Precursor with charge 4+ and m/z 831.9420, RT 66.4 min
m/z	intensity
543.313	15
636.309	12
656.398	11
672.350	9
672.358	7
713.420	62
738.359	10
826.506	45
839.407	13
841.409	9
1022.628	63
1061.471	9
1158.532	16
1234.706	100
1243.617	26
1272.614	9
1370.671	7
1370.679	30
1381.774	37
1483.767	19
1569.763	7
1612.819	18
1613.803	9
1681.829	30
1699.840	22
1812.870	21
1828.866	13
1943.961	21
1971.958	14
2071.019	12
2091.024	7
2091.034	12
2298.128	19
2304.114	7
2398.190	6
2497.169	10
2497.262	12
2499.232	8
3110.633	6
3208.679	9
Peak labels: 543.313 [y(5)], 656.398 [y(6) +I], 713.420 [y(7) +G], 826.506 [y(8) +I], 1022.628 [y(10) +PV], 1234.706 [y(12) +PD], 1381.774 [y(13) +F], 1061.471 [b(10)], 1158.532 [b(11) +P], 636.309 [b(12)^2 +I], 1370.679 [b(13) +V], 1483.767 [b(14) +L], 1612.819 [b(15) +E], 1699.840 [b(16) +S], 1943.961 [b(18) +MI], 2091.034 [b(19) +F], 2499.232 [b(23)], 1681.829 [b(16)-18], 1812.870 [b(17)-18]
Top hit: TGDTLSDEKNPIVLESMIFPDPVIGIAVEPK - 0.90
Mods: none | Calculated monoisotopic mass: 3323.7211 Da | Precursor mass error: +5.4 ppm | Bond coverage: 14 of 30 | Taxon: Chryseobacterium nematophagum | Neutral mass: 3323.739 Da

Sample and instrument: The sample analysed here came from Chryseobacterium nematophagum. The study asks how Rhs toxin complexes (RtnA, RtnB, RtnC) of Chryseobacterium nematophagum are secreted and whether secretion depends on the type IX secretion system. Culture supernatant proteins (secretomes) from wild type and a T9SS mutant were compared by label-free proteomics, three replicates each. The sample: material: culture supernatant (secreted proteins); time: overnight culture; extract: TCA precipitation. Protein cleavage by trypsin. Measurements were performed with timsTOF HT as the instrument.